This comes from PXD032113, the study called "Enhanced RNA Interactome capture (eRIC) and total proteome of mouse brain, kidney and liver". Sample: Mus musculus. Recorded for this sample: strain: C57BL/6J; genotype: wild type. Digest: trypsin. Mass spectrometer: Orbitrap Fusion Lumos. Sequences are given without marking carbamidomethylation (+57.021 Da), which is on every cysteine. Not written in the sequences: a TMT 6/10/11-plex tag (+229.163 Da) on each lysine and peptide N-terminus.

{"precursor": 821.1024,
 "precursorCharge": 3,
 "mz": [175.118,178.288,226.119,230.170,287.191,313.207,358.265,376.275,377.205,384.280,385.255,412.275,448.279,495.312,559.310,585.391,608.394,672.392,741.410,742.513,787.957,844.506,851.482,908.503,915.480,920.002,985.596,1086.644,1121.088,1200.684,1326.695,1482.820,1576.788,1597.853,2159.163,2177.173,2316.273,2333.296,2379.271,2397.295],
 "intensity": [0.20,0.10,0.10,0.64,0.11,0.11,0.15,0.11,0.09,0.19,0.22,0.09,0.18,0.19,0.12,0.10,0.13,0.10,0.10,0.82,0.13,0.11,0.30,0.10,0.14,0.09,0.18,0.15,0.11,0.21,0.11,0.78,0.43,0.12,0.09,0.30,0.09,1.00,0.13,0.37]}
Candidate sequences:
1) M[Oxidation]VM[Oxidation]IQDGPQNTGADKPLR [99%]
Mods: oxidation on M1 and oxidation on M3 | Formula: C98[13C]8H179N27[15N]2O33S2 | Monoisotopic mass: 2460.2871 Da | Precursor error: -0.7 ppm | Explained intensity: 47% | Cleavages seen: 10 of 17 | Source protein: Far upstream element-binding protein 1 (Fubp1, Q91WJ8) | Location: 215-232 | Taxon: Mus musculus | Observed mass: 2460.285 Da | Stretches of unproven order: V2-M3, I4-Q5, G7-Q9, G12-D14, P16-L17
Fragment assignments:
175.118: y1
230.170: tag ion
377.205: b1
385.255: y3
412.275: b2-64
448.279: a2
559.310: b3-64
672.392: b4-64
742.513: y4
915.480: b6-64
920.002: y15(2+)
985.596: y7
1086.644: y8
1200.684: y9
1482.820: y12
1597.853: y13